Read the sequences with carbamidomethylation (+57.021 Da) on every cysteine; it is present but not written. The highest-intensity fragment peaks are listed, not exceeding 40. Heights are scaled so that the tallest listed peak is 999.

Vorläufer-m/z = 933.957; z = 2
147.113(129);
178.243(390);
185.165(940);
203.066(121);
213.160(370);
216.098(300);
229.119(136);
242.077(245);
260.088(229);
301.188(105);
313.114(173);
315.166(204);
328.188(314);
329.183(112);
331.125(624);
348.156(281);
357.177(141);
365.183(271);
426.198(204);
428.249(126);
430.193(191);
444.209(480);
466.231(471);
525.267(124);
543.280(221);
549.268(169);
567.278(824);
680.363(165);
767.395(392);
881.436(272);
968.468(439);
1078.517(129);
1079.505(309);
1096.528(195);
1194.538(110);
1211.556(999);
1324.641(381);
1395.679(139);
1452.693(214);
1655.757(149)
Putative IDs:
1) VLDSGAIDQSNSLTTW[+31.9898]K, 0.90
Molecular formula: C79H127N21O31
Calculated mass: 1865.9007 Da
Share of listed intensity explained: 90%
Cleavages seen: 15 of 16
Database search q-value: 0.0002
Order taken from the database: V1-L2
Peak labels: y1 (147.113) | y2 (365.183) | y3 (466.231) | y4 (567.278) | y5 (680.363) | y6 (767.395) | y7 (881.436) | y8 (968.468) | y9 (1096.528) | y10 (1211.556) | y11 (1324.641) | y12 (1395.679) | y13 (1452.693) | b2 (213.160) | b3 (328.188) | b6 (543.280) | y2-NH3 (348.156) | y4-H2O (549.268) | y9-H2O (1078.517) | y9-NH3 (1079.505) | y10-NH3 (1194.538) | b6-H2O (525.267) | a2 (185.165) | int(DS) (203.066) | int(QS) (216.098) | int(LD) (229.119) | int(DSG-H2O) (242.077) | int(DSG) (260.088) | int(DQS-H2O) (313.114) | int(NSL) (315.166) | int(SGAI) (329.183) | int(DQS) (331.125) | int(IDQ) (357.177) | int(IDQS) (444.209)

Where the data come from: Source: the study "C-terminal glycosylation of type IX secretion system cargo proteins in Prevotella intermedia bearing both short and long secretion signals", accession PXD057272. The sample derives from Prevotella intermedia ATCC 25611 = DSM 20706. The digesting enzyme was trypsin. The spectra were recorded on Orbitrap Fusion Lumos.